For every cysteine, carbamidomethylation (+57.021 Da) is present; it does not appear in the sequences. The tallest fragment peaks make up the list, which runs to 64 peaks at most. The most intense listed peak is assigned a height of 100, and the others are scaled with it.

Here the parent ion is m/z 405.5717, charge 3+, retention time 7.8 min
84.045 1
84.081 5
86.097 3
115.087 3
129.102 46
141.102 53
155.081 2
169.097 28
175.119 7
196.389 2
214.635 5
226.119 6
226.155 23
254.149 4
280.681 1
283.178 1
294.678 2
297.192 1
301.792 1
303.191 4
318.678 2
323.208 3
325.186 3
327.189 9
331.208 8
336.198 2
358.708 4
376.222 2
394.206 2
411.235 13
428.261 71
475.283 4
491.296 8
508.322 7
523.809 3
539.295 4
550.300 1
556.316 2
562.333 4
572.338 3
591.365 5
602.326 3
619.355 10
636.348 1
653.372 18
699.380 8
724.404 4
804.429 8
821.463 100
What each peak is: 175.119 [y1 +R], 331.208 [y3 +GV], 428.261 [y4 +P], 214.635 [y4++], 556.316 [y5 +Q], 653.372 [y6 +P], 327.189 [y6++], 724.404 [y7 +A], 821.463 [y8 +P], 411.235 [y8++], 475.283 [y9++ +K], 523.809 [y10++ +P], 572.338 [y11++ +P], 169.097 [b2 +AP], 491.296 [b5 +PKP], 562.333 [b6 +A], 539.295 [y5-NH3], 636.348 [y6-NH3], 318.678 [y6-NH3++], 804.429 [y8-NH3], 141.102 [a2], 155.081 [internal-PG], 226.119 [internal-PQ], 226.155 [internal-PK], 254.149 [internal-PGV], 297.192 [internal-KPA], 323.208 [internal-PPK], 394.206 [internal-PAPQ], 619.355 [internal-PKPAPQ], 84.045 [immonium Q-NH3], 84.081 [immonium K-NH3]
Top candidate: APPKPAPQPGVR
Match probability: 0.99
PTMs: none; Explained intensity: 81%; Cleavages seen: 10 of 11; From protein: Phosphoacetylglucosamine mutase (SMACR_05188, A0A8S8ZSI7); Protein positions: 271-282; Taxon: Sordaria macrospora; Observed mass: 1213.693 Da

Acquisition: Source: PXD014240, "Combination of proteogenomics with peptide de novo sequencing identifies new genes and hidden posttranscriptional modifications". organism=Sordaria macrospora. Digestion protease: trypsin.